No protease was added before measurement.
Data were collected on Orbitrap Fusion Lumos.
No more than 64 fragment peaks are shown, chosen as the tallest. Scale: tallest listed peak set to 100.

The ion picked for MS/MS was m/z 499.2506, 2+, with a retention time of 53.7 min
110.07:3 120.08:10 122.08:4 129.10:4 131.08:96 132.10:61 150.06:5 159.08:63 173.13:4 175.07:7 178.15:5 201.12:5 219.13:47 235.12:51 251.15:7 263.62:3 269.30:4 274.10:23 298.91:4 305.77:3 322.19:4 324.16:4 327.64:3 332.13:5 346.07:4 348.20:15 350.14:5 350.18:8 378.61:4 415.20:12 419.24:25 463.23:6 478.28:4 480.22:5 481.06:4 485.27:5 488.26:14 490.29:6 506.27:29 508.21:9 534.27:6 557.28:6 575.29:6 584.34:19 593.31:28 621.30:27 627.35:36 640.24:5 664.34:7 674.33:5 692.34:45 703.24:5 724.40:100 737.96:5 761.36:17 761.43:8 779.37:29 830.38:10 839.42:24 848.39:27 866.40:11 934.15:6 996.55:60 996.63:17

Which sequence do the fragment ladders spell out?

Precursor record: m/z 499.2506 | charge 2+ | neutral mass 996.487 Da.

y series | from C-terminus | start H2O + H+ (19.018):
y1 132.10: +113.08 = L/I
y2 219.13: +87.03 = S
y 490.29: +271.16 = an unread stretch
y 627.35: +137.06 = H
y 724.40: +97.05 = P
y 839.42: +115.02 = D
Taking the last y ion from MH+ leaves 158.07 = possibly A + S, or G + T

b series read N-terminus first; origin at a proton (1.007):
b2 159.08: +158.07 = possibly A + S, or G + T
b3 274.10: +115.02 = D
b5 508.21: +234.11 = possibly A + Y, or F + S, or H + P
b6 621.30: +113.09 = L/I
b7 692.34: +71.04 = A
b8 779.37: +87.03 = S
b9 866.40: +87.03 = S
From the last b ion to the whole peptide (MH+ - H2O): 113.08 = L/I

Partial sequence: <gap 158.07>DPHLASSL. I and L are not distinguished.

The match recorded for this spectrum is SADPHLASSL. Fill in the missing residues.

The gap of 158.07 is SA, calculated 158.069.
The peptide's calculated mass is 996.488 Da.

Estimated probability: 0.99
Identified fragments:
* 110.07 = immonium H
* 131.08 = a2
* 132.10 = y1
* 159.08 = b2
* 175.07 = int SS
* 201.12 = y2-H2O
* 219.13 = y2
* 235.12 = int PH
* 251.15 = int HL
* 274.10 = b3
* 322.19 = int HLA
* 348.20 = int PHL
* 350.14 = int DPH
* 419.24 = int PHLA
* 463.23 = int DPHL
* 480.22 = a5
* 490.29 = y5
* 506.27 = int PHLAS
* 508.21 = b5
* 593.31 = a6
* 621.30 = b6
* 627.35 = y6
* 664.34 = a7
* 674.33 = b7-H2O
* 692.34 = b7
* 724.40 = y7
* 761.36 = b8-H2O
* 779.37 = b8
* 839.42 = y8
* 848.39 = b9-H2O
* 866.40 = b9